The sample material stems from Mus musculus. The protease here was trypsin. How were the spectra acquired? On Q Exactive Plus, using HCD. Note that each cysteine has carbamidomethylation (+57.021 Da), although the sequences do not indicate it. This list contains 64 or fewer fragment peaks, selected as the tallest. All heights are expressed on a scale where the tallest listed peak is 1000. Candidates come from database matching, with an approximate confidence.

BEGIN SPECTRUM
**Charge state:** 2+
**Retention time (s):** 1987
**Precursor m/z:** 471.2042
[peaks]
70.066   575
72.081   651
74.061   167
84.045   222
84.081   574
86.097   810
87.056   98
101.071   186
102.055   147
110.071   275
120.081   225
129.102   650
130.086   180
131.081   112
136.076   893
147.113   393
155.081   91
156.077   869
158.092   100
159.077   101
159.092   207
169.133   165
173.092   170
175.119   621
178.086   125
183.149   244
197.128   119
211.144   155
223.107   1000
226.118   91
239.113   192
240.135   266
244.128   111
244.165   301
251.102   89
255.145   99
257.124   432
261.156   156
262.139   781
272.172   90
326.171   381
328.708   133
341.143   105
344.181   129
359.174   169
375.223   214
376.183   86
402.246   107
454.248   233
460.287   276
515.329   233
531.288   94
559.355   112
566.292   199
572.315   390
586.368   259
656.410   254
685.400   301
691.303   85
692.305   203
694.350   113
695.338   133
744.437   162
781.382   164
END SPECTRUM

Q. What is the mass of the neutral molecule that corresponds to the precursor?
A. By the relation M = (m/z − 1.00728) × 2, M is 940.394 Da.

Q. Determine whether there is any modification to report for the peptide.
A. None.

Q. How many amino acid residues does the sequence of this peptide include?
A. Number of residues: 7.

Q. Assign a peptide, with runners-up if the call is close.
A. SYWEDNK
Estimated confidence: 95%

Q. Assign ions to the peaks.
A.
84.05 → imm(E-H2O)
84.08 → imm(K-NH3)
87.06 → imm(N)
102.06 → imm(E)
129.10 → y1-H2O
130.09 → y1-NH3
136.08 → imm(Y)
147.11 → y1
159.09 → imm(W)
223.11 → a2
244.13 → y2-NH3
251.10 → b2
261.16 → y2
376.18 → y3
691.30 → y5

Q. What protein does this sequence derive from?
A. Carboxypeptidase E (Cpe, Q00493), residues 356 to 362.

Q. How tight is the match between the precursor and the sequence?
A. Calculated m/z 471.2036 implies an error of +1.3 ppm.

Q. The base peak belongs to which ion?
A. The signal at m/z 223.107 is annotated a2: the first 2 residues (SY), charge 1+, minus CO.

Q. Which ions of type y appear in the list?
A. y1, y2, y3 and y5.